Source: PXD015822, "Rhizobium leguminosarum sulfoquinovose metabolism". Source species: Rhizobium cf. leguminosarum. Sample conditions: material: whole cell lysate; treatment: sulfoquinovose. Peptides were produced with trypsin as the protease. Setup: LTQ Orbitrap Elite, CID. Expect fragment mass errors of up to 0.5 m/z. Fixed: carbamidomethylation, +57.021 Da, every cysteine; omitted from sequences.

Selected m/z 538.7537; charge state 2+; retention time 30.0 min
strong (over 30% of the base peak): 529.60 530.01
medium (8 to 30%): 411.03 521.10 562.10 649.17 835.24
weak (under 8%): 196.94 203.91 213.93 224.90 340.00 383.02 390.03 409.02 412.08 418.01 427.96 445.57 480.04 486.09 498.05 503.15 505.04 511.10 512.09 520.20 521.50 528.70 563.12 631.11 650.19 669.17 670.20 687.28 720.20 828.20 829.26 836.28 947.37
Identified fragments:
  529.60 prec-H2O++
  649.17 y6
  562.10 y5
  411.03 b4-NH3
  835.24 y8
  498.05 b5-NH3
  340.00 b3-NH3
  390.03 y3
  418.01 y8++
  563.12 y5 isotope
  720.20 y7
  650.19 y6 isotope
  836.28 y8 isotope
  412.08 b4-NH3 isotope
Call: QIDASGDWGK
Confidence: confident
PTMs: none | Monoisotopic mass: 1075.4934 Da | Intensity explained: 63% | Bonds covered: 5 of 9 | Precursor neutral mass: 1075.493 Da | Residues the ladder does not order: Q1-I2, G6-D7, W8-K10